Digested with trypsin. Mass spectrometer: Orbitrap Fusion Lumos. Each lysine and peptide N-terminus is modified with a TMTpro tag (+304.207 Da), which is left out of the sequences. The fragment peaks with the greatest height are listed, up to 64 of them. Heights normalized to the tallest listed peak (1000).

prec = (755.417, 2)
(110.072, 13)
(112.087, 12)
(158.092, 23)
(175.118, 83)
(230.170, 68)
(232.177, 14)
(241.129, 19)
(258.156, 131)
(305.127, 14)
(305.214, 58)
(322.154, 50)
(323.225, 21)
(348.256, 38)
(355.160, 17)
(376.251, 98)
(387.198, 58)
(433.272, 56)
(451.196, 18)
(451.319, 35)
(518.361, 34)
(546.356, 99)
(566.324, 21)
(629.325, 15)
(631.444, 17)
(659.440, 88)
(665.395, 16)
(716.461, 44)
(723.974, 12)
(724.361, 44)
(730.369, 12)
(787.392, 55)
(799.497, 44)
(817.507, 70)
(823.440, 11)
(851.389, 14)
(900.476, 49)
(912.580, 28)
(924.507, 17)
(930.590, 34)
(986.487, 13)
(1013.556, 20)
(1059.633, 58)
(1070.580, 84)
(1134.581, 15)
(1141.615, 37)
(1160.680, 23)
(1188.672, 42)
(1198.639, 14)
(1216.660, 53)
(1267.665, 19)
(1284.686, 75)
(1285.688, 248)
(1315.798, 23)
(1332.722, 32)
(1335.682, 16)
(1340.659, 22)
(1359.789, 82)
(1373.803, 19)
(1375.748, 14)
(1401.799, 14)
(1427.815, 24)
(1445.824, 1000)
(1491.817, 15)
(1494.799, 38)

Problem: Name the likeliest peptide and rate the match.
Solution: AGLLGTLEEM[Oxidation]R
Certainty: 0.99

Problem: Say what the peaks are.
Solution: [(258.156, "y2-CH4SO"), (546.356, "b3"), (376.251, "b1"), (659.440, "b4"), (1070.580, "y10-CH4SO"), (175.118, "y1"), (817.507, "b6"), (1059.633, "b8"), (387.198, "y3-CH4SO"), (305.214, "whole tag"), (433.272, "b2"), (787.392, "y7-CH4SO"), (322.154, "y2"), (900.476, "y8-CH4SO"), (799.497, "b6-H2O"), (716.461, "b5"), (1188.672, "b9"), (348.256, "a1"), (930.590, "b7"), (518.361, "a3"), (912.580, "b7-H2O"), (1160.680, "a9"), (158.092, "y1-NH3"), (1013.556, "y9-CH4SO"), (451.196, "y3"), (631.444, "a4"), (1134.581, "y10"), (629.325, "y5-CH4SO"), (305.127, "y2-NH3"), (851.389, "y7"), (112.087, "imm R-NH3"), (730.369, "y6-CH4SO")]

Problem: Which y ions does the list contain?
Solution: y1, y2, y3, y7 and y10.